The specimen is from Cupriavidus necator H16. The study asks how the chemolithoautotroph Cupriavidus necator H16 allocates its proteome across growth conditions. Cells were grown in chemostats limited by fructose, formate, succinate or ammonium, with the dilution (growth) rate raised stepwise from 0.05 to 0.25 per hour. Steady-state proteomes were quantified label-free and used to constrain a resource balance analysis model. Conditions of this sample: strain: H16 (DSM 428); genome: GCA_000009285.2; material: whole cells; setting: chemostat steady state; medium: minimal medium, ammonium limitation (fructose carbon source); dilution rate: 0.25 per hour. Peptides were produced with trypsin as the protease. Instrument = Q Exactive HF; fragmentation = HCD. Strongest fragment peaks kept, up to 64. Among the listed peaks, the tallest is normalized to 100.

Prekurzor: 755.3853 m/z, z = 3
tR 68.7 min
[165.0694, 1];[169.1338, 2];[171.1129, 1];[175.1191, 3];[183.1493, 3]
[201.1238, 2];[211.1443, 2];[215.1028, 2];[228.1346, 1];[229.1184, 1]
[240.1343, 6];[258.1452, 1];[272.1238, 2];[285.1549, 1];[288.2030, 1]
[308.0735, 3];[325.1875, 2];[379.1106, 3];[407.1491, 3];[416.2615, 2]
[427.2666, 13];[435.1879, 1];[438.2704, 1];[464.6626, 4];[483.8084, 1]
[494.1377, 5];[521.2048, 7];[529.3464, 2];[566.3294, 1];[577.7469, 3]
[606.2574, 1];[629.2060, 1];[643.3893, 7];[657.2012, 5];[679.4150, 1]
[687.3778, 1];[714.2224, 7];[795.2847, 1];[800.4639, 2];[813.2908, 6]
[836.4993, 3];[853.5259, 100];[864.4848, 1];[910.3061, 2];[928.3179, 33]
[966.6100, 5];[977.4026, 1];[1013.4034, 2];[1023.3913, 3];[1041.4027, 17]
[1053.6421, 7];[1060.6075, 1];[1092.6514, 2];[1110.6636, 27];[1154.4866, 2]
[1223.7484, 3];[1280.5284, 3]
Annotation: 175.12 -> y(1), 288.20 -> y(2), 416.26 -> y(3), 529.35 -> y(4), 643.39 -> y(5), 853.53 -> y(7), 427.27 -> y(7) 2+, 966.61 -> y(8), 483.81 -> y(8) 2+, 1053.64 -> y(9), 1110.66 -> y(10), 1223.75 -> y(11), 308.07 -> b(2), 379.11 -> b(3), 494.14 -> b(4), 657.20 -> b(5), 714.22 -> b(6), 813.29 -> b(7), 928.32 -> b(8), 1041.40 -> b(9), 1154.49 -> b(10), 836.50 -> y(7)-NH3, 1092.65 -> y(10)-H2O, 795.28 -> b(7)-H2O, 910.31 -> b(8)-H2O, 977.40 -> b(9)-CH4SO, 1023.39 -> b(9)-H2O, 1280.53 -> b(12)-H2O, 629.21 -> a(5), 1013.40 -> a(9), 171.11 -> LG internal, 183.15 -> LP-CO internal, 201.12 -> SL internal, 211.14 -> LP internal, 215.10 -> VD internal, 228.13 -> LN internal, 229.12 -> DL internal, 240.13 -> LGS-H2O internal, 258.15 -> LGS internal, 272.12 -> GVD internal, 325.19 -> PLN internal, 435.19 -> DYGV internal, 438.27 -> LPLN internal, 566.33 -> PLNLQ internal, 679.42 -> PLNLQI internal
Leading candidate: M(ox)C(cam)ADYGVDLLGSLPLNLQIR (prob. 99%)
Modified residues: oxidation on M1 and carbamidomethylation on C2 | Molecular formula: C98H162N26O31S2 | Backbone bonds with an ion: 17 of 19 | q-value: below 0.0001 | Measured neutral mass: 2263.134 Da | Order not fixed by the main ion series: M1-C2, P14-L15